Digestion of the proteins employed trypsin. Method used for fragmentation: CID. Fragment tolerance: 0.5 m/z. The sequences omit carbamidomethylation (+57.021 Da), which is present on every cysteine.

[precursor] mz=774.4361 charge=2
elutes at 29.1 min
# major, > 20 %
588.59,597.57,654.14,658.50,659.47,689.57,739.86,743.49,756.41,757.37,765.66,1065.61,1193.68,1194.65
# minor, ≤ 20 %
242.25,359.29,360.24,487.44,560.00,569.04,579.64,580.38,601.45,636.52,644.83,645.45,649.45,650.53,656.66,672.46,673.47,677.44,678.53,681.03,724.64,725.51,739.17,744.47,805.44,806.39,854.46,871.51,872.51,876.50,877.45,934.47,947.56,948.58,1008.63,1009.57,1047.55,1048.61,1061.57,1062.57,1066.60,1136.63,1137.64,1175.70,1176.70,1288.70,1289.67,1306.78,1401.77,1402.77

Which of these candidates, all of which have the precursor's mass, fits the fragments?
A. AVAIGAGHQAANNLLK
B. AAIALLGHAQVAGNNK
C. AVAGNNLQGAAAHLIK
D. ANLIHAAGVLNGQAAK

A; AVAIGAGHQAANNLLK. Counting the matched b and y ions gives 26 for A, 3 for B, 10 for C and 5 for D.

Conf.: 0.99
Annotation: y4 = 487.44, y11++ = 569.04, y12++ = 597.57, y5 = 601.45, b14++ = 644.83, a8 = 649.45, y13++ = 654.14, b8-H2O = 659.47, y6 = 672.46, y6 M+1 = 673.47, b8 = 677.44, b8 M+1 = 678.53, y14++ = 689.57, y15++ = 739.17, y7 = 743.49, y7 M+1 = 744.47, precursor-H2O++ = 765.66, b9 = 805.44, b9 M+1 = 806.39, y8-NH3 = 854.46, y8 = 871.51, y8 M+1 = 872.51, b10 = 876.50, b10 M+1 = 877.45, b11 = 947.56, b11 M+1 = 948.58, y9 = 1008.63, y9 M+1 = 1009.57, y10-H2O = 1047.55, y10-NH3 = 1048.61, b12 = 1061.57, b12 M+1 = 1062.57, y10 = 1065.61, y10 M+1 = 1066.60, y11 = 1136.63, y11 M+1 = 1137.64, b13 = 1175.70, y12 = 1193.68, y12 M+1 = 1194.65, b14 = 1288.70, b14 M+1 = 1289.67, y13 = 1306.78, b15 = 1401.77, b15 M+1 = 1402.77